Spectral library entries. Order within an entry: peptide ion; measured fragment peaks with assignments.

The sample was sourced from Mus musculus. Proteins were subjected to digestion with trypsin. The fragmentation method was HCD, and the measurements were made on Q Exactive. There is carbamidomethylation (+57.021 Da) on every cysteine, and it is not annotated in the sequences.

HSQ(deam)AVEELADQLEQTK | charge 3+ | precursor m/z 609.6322
129.1020	31	y1-H2O
130.0862	17	y1-NH3
133.0857	8	?
136.0755	30	?
147.1127	20	y1
157.1334	13	?
159.0760	10	?
173.1283	17	?
175.1185	24	?
185.1282	11	?
187.0710	10	?
197.1283	9	?
201.1230	15	?
203.9588	100	?
215.1390	29	?
225.0979	14	b2
226.1183	12	?
228.1338	8	?
229.1181	9	?
240.0977	8	?
241.0818	8	?
243.1337	29	?
244.0929	19	?
248.1592	15	y2
259.0919	12	?
301.1144	16	?
302.8792	17	?
304.1609	8	?
337.1497	12	?
354.1404	12	b3
358.2084	13	y3-H2O
359.1916	11	y3-NH3
376.2189	13	y3
415.7165	8	?
425.1779	22	b4
464.2436	19	?
466.2412	21	?
487.2526	9	y4-H2O
504.2408	8	?
505.2615	28	y4
524.2455	36	b5
529.3089	13	?
538.2520	11	?
579.3236	15	?
618.3456	28	y5
642.3926	15	?
653.2887	35	b6
685.3161	15	?
692.4071	15	?
729.3775	14	y6-NH3
746.4036	8	y6
763.4433	9	?
764.3217	12	b7-H2O
766.3491	10	?
782.3303	83	b7
805.4539	23	?
830.4254	18	?
861.4298	35	y7
895.4163	14	b8
927.4849	15	?
932.4653	31	y8
948.5272	8	?
976.4475	20	?
1105.4841	12	?
Probability correct: 0.99